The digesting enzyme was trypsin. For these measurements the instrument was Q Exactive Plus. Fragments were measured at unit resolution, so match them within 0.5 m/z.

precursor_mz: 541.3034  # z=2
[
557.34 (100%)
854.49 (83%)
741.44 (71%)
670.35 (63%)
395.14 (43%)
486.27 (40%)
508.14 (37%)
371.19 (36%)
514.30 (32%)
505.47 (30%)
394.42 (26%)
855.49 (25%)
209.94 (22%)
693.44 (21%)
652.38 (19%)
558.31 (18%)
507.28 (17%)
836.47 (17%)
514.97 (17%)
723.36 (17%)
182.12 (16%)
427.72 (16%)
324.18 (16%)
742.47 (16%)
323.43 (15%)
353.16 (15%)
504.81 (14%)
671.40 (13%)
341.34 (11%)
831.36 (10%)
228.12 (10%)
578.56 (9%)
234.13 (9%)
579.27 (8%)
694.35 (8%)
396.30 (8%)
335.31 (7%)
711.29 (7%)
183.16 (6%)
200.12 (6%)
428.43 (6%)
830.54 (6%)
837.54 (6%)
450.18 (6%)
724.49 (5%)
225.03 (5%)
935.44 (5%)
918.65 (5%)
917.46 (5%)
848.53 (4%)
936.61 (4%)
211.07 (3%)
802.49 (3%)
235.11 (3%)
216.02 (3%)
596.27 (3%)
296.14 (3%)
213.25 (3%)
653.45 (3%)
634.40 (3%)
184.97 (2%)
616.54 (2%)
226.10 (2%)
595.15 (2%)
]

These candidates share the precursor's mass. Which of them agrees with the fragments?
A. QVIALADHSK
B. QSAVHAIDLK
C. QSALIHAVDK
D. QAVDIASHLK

Answer A: QVIALADHSK. The matched b and y ions number 15 for A, 2 for B, 3 for C and 2 for D.

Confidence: 99%
Ion assignments: a2 = 200.12; b2 = 228.12; y2 = 234.13; b3-17 = 324.18; b3 = 341.34; y3-18 = 353.16; y3 = 371.19; b4-18 = 394.42; y8^2 = 427.72; y4 = 486.27; b5-18 = 507.28; y5 = 557.34; y5 iso1 = 558.31; b6 = 596.27; y6-18 = 652.38; y6-18 iso1 = 653.45; y6 = 670.35; y6 iso1 = 671.40; b7-18 = 693.44; b7-18 iso1 = 694.35; b7 = 711.29; y7-18 = 723.36; y7-18 iso1 = 724.49; y7 = 741.44; y7 iso1 = 742.47; b8-18 = 830.54; b8-17 = 831.36; y8-18 = 836.47; b8 = 848.53; y8 = 854.49; y8 iso1 = 855.49; b9-18 = 917.46; b9 = 935.44